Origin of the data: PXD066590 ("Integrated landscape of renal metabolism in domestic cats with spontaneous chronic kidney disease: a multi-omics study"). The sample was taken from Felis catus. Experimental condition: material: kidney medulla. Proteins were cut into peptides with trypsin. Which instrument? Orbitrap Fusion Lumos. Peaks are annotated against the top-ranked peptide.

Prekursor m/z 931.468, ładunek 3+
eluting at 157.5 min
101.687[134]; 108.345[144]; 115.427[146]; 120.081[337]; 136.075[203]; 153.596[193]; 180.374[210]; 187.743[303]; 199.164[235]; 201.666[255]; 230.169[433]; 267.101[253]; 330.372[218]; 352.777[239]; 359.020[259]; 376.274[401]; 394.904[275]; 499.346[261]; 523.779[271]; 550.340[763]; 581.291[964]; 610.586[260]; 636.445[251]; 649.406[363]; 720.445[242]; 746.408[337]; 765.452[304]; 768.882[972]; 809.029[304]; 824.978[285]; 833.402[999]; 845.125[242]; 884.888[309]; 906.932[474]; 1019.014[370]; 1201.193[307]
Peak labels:
- imm. F, 120.081
- imm. Y, 136.075
- tag ion, 230.169
- y1, 376.274
- b7^2, 523.779
- y3, 550.340
- b8^2, 581.291
- y4, 649.406
- y5, 720.445
- b11^2, 768.882
- b12^2, 833.402
- b13^2, 906.932
Proposed peptide: [+229.1629]-VRGPEYDDFLDEFMEAVSSK[+229.1629]
ID confidence: 90%
Elemental formula: C119[13C]8H192N26[15N]2O40S
Share of listed intensity explained: 51%
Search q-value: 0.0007
Protein match: Malic enzyme (ME1, A0ABI7X4M8)
Position in protein: 228-247
Species: Felis catus
Measured neutral mass: 2791.382 Da
Order not shown by the fragments: V1-D7, F9-D11, M14-E15